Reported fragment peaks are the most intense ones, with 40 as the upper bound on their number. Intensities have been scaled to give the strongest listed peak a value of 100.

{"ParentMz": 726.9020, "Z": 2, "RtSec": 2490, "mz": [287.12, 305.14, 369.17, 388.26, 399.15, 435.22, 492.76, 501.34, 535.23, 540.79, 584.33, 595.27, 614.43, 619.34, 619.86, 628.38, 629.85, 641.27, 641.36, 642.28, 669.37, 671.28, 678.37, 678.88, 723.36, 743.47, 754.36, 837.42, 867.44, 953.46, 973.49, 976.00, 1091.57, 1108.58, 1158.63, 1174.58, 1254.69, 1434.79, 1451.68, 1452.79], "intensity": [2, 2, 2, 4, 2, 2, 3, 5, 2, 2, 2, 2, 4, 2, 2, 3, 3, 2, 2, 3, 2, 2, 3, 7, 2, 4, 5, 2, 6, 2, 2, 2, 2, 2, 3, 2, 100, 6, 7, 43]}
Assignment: TPPEIRALDERR, probability 35% or PTPEGDLEILLQK, probability 20%
Precursor neutral mass: 1451.789 Da
Peak labels (first sequence): y(10)-NH3(2+) = 619.34 | y(10) = 1254.69 | prec = 1452.79

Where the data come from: Organism of origin: Caulobacter vibrioides NA1000. Protein cleavage by trypsin. For these measurements the instrument was timsTOF Pro.